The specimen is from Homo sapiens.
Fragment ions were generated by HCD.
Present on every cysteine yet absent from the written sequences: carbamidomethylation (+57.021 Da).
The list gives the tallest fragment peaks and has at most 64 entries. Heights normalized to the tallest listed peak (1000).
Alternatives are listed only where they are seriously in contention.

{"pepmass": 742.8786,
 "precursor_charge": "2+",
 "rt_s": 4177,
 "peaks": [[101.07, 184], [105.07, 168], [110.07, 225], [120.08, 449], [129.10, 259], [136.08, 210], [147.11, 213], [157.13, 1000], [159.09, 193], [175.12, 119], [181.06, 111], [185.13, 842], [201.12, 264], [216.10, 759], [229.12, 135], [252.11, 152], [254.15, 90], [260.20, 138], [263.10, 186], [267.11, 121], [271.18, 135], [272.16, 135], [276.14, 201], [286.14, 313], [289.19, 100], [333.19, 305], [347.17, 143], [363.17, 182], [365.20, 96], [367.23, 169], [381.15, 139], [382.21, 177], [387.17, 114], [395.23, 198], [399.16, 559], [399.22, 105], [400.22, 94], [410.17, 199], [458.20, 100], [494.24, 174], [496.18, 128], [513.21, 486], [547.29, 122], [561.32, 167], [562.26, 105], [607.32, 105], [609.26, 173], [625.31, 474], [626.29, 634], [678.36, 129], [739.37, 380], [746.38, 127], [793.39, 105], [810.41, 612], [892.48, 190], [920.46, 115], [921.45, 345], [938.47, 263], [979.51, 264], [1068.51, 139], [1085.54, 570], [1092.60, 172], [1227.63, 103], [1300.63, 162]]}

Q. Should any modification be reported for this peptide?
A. No.

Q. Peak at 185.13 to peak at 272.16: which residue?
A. Gap 87.03: serine (S), residue mass 87.03.

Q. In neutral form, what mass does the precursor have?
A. A neutral mass of 1483.743 Da follows from (m/z − 1.00728) × 2.

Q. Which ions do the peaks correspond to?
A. a2 = 157.13; b2 = 185.13; int SQ = 216.10; y5 = 626.29; y7 = 810.41; y9 = 1085.54; y3 = 399.16; y4 = 513.21; imm F = 120.08; y6 = 739.37; y8-17 = 921.45; int LS = 201.12; y8 = 938.47; imm H = 110.07; int QF = 276.14; imm Q = 101.07; int SQF = 363.17; b4-18 = 382.21; int LNHE = 494.24; y5-17 = 609.26; y11 = 1300.63; int NH = 252.11; int FQA = 347.17; y3-18 = 381.15; y9-17 = 1068.51; b3 = 272.16; y4-17 = 496.18; b7 = 746.38; b5 = 547.29; int HE = 267.11; y8-18 = 920.46; y7-17 = 793.39; int LNH = 365.20; b4 = 400.22; b3-18 = 254.15

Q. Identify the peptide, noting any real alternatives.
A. ALSQFQAILNHEN (99%)

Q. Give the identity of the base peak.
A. What appears at m/z 157.13 is a2, namely the first 2 residues (AL), charge 1+, minus CO.

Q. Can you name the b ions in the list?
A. b2, b3, b4, b5 and b7.